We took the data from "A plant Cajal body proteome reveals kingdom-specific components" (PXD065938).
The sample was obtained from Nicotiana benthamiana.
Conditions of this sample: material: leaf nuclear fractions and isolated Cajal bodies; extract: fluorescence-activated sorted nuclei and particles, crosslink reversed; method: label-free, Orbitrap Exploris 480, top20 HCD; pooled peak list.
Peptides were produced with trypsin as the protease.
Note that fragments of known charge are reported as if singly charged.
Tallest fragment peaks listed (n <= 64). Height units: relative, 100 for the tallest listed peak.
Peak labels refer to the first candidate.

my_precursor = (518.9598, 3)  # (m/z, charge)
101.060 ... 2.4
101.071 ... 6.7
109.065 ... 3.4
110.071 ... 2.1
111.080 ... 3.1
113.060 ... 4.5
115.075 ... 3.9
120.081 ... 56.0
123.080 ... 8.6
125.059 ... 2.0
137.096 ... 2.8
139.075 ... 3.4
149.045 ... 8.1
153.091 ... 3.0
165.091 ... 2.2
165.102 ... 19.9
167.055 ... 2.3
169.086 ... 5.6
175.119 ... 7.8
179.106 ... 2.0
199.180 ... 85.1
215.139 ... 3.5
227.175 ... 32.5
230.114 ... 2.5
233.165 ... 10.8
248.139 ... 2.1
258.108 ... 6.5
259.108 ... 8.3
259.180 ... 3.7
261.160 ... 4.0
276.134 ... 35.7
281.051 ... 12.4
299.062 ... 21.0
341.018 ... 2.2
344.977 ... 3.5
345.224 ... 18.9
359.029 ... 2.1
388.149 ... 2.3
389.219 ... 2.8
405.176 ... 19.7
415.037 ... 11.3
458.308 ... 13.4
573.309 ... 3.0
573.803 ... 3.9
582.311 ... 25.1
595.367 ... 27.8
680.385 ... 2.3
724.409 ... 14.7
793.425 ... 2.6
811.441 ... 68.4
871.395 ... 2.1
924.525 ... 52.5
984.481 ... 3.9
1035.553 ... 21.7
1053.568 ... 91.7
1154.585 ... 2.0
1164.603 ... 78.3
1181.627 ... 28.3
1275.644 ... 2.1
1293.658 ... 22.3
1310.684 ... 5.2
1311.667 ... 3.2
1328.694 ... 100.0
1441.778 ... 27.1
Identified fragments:
m/z 101.071: Imm-Q
m/z 110.071: Imm-H
m/z 120.081: Imm-F
m/z 175.119: y1
m/z 199.180: a2
m/z 227.175: b2
m/z 230.114: internal QE-28
m/z 233.165: internal LF-28
m/z 248.139: internal FQ-28
m/z 258.108: internal QE
m/z 261.160: internal LF
m/z 276.134: internal FQ
m/z 345.224: y3
m/z 389.219: internal LFQ
m/z 405.176: internal FQE
m/z 458.308: y4
m/z 582.311: y10-18(2+)
m/z 595.367: y5
m/z 724.409: y6
m/z 793.425: y7-18
m/z 811.441: y7
m/z 924.525: y8
m/z 1035.553: y9-18
m/z 1053.568: y9
m/z 1164.603: y10-17
m/z 1181.627: y10
m/z 1310.684: y11-18
m/z 1311.667: y11-17
m/z 1328.694: y11
m/z 1441.778: y12
Ranked matches: {"ILFQELSEHLGIR": "99%"}
PTMs: none; Elemental formula: C71H115N19O20; Cleavages seen: 11 of 12